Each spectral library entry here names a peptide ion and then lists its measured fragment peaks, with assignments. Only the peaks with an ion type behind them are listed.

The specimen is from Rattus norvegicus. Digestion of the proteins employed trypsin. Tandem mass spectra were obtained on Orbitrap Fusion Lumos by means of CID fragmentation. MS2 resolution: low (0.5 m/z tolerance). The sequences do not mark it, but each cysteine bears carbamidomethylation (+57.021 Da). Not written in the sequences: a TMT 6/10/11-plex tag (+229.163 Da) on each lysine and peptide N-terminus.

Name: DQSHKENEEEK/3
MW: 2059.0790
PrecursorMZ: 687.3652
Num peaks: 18
345.13 25 b1
376.21 24 y1
505.32 22 y2
527.87 20 b5++
592.33 25 b6++
649.21 37 b7++
669.29 29 a4
681.48 100 precursor-H2O+++
714.02 40 b8++
750.87 16 y8++
763.29 13 y4
778.44 22 b9++
794.43 17 y9++
842.85 28 b10++
849.66 45 y10-H2O++
858.67 35 y10++
877.42 20 y5
1006.45 13 y6
Conf.: 99%

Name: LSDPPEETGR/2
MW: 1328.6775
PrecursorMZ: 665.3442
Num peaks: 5
545.30 91 b3
546.28 2 b3 M+1
656.36 4 precursor-H2O++
785.40 100 y7
997.59 2 b7
Conf.: 98%

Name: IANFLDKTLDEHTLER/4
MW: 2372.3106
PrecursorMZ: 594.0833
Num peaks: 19
328.32 6 y5++
417.23 9 y3
491.16 10 y10+++
518.25 19 y4
528.27 16 b3
589.61 6 precursor-H2O++++
616.21 9 y13+++
631.02 12 b7++
638.30 10 y5-NH3
655.35 6 y5
675.35 19 b4
676.39 6 b4 M+1
681.69 13 b8++
784.38 6 y6
793.53 18 y11++
795.66 100 b10++
860.25 21 b11++
899.48 13 y7
903.58 6 b6
Conf.: 99%